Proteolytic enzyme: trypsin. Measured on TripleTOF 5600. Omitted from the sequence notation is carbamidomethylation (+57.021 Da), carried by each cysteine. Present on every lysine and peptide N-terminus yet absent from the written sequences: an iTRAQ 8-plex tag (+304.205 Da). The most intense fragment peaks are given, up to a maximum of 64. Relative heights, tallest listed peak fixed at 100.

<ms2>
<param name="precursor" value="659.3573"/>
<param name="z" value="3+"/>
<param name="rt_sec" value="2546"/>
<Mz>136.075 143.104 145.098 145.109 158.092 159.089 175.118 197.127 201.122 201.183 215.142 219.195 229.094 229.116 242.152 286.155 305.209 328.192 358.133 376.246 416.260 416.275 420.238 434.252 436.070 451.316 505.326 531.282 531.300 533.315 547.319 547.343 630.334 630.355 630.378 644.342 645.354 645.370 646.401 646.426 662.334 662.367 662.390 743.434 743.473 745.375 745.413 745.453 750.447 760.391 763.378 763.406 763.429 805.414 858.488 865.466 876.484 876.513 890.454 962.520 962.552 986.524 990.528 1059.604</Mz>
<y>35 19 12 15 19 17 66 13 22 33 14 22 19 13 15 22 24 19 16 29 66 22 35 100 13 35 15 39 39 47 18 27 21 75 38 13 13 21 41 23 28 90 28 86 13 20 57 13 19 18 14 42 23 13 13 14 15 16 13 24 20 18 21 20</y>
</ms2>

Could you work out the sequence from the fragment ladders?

The precursor sits at m/z 659.3573 with charge 3+, so the neutral mass is 1975.050 Da.

y series, read from the C-terminus, starting from water plus a proton (19.018):
y1 175.118: +156.100 = R
y3 416.260: +241.142 = possibly L/I + Q
y4 531.282: +115.022 = D
y5 630.355: +99.073 = V
y6 743.434: +113.079 = L/I
y8 986.524: +243.090 = possibly D + Q, or E + N, or G + W
From the final y ion to the full peptide (MH+): 989.53 = a gap, left open

From the N-terminus, the b series, with one proton (1.007) as its origin:
b1 434.252: +433.245 = E with the terminal +304.21
b2 547.343: +113.091 = L/I
b3 662.367: +115.024 = D
b4 763.406: +101.039 = T
b5 876.484: +113.078 = L/I
b6 990.528: +114.044 = N

The steps fix ELDTLN<gap 243.090>LVD<gap 241.142>R, where a mass stands for residues that they leave open. Mass does not tell L from I, so L stands for either.

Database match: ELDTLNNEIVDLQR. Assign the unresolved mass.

243.090 Da is NE, whose residues add up to 243.086.
241.142 Da is LQ, whose residues add up to 241.143.
Whole peptide: calculated 1975.053 Da, measured 1975.050.

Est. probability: 0.99
Annotation: y1-NH3 158.09 | y1 175.12 | int(LD-CO) 201.12 | int(NN) 229.09 | int(LD) 229.12 | y2-NH3 286.16 | intact tag 305.21 | int(NNE) 358.13 | y3 416.26 | b1 434.25 | y4 531.28 | b2 547.34 | y5 630.36 | b3-H2O 644.34 | b3 662.37 | y6 743.43 | b4-H2O 745.41 | b4 763.41 | b5-H2O 858.49 | b5 876.48 | y8 986.52 | b6 990.53